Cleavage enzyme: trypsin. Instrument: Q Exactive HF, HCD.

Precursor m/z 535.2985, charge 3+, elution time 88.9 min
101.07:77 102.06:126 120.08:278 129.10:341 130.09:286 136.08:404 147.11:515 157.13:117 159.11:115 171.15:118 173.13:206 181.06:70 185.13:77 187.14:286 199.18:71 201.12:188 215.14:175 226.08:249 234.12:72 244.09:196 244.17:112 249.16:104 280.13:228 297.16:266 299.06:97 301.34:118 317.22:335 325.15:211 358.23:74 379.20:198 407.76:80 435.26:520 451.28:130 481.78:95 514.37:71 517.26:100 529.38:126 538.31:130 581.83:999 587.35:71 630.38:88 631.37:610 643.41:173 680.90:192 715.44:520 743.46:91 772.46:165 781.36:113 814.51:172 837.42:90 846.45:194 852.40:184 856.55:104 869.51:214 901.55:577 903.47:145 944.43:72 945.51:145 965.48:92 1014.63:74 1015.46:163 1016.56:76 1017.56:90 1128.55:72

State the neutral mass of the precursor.
1602.874 Da [(m/z − 1.00728) × 3].

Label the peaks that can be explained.
Imm-Q: 101.07
a1: 102.06
Imm-F: 120.08
y1-H2O: 129.10
y1-NH3: 130.09
y1: 147.11
y3++: 159.11
b2-H2O: 226.08
b2: 244.09
y3: 317.22
b3-H2O: 325.15
y8++: 481.78
y9++: 538.31
y10++: 581.83
y11++: 631.37
y12++: 680.90
b8: 945.51

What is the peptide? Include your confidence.
ENVVSLFRQVDGLK (0.99)

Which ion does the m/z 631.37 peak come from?
Ion: y11++. m/z: 631.37. Corresponds to the last 11 residues (VSLFRQVDGLK), charge 2+.

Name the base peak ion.
Peak at m/z 581.83, assigned y10++: the last 10 residues (SLFRQVDGLK), charge 2+.

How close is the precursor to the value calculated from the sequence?
The error is +0.4 ppm relative to the theoretical m/z of 535.2983.

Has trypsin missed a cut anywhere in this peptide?
1 missed, following R8.